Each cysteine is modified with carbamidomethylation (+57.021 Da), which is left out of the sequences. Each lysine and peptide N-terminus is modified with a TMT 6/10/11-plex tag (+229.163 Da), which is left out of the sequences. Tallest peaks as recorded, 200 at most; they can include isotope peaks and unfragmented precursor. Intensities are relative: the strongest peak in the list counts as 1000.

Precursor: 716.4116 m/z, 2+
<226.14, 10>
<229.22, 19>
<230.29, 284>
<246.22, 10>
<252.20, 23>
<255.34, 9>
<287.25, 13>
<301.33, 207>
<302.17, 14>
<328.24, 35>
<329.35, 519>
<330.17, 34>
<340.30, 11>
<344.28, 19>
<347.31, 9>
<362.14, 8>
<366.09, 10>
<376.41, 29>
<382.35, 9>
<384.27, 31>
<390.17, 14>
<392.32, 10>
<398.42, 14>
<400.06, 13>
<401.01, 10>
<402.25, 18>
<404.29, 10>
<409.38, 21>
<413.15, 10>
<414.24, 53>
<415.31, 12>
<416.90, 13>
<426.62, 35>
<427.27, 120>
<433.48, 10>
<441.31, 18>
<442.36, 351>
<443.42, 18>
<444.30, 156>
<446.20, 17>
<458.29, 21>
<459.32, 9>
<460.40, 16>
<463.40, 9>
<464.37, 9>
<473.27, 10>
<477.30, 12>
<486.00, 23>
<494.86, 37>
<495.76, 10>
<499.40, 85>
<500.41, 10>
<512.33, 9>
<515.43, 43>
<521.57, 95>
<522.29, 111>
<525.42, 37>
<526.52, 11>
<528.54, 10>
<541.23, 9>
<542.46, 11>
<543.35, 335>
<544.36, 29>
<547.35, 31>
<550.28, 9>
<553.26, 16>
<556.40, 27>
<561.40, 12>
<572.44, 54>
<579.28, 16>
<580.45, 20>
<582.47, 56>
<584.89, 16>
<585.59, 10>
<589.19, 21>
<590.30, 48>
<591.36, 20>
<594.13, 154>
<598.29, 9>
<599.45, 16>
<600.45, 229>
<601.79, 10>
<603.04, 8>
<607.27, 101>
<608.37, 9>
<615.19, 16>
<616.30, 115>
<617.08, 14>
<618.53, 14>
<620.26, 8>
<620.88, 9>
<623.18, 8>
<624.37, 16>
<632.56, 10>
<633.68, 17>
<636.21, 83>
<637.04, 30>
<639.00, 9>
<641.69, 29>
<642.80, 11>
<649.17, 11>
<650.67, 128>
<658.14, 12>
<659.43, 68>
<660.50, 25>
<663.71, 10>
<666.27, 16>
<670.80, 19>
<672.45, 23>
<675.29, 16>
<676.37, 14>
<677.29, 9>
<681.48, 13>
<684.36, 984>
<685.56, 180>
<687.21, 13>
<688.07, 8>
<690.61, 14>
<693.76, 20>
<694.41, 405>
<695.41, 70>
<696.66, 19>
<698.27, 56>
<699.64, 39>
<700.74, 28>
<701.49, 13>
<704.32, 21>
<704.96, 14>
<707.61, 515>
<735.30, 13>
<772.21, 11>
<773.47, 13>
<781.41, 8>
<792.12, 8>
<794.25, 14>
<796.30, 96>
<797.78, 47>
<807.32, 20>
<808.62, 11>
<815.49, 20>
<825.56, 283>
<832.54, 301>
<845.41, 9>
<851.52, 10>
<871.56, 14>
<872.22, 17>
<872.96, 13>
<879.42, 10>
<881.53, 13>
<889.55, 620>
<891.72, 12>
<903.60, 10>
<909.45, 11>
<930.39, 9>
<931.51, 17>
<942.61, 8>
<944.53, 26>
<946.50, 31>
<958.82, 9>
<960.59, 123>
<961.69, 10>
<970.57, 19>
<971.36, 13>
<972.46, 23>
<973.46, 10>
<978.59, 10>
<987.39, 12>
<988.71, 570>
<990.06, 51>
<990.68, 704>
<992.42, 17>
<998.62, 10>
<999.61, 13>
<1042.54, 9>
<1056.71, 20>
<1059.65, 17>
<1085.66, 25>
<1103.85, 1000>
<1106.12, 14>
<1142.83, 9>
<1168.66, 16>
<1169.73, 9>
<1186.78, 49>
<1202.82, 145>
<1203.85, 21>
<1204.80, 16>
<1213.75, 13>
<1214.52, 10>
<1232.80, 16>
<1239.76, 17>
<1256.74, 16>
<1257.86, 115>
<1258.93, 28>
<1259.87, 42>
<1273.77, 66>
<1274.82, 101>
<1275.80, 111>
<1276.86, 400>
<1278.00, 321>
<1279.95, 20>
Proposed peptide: VLTGPQYPTAR (very high)
Calculated mass: 1430.8085 Da
Error: +0.1 ppm
Intensity explained: 50%
Stretches of unproven order: P5-Q6, P8-T9
Ion assignments: 301.33 a1, 329.35 b1, 427.27 y4-NH3, 442.36 b2, 443.42 b2 isotope, 444.30 y4, 515.43 a3, 525.42 b3-H2O, 526.52 b3-H2O isotope, 543.35 b3, 544.36 b3 isotope, 572.44 a4, 582.47 b4-H2O, 590.30 y5-NH3, 591.36 y5-NH3 isotope, 600.45 b4, 607.27 y5, 608.37 y5 isotope, 707.61 p-H2O²⁺, 825.56 b6, 832.54 y7, 889.55 y8, 988.71 b7, 990.68 y9, 1103.85 y10, 1186.78 b9, 1257.86 b10, 1258.93 b10 isotope

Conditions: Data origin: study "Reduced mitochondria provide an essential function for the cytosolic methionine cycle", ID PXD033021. The material is from Paratrimastix pyriformis. Experimental condition: material: cells; tmt channels: differential centrifugation subcellular fractions (LOPIT). Protease: trypsin. Acquisition details: instrument Orbitrap Fusion, fragmentation CID. MS2 resolution: low (0.5 m/z tolerance).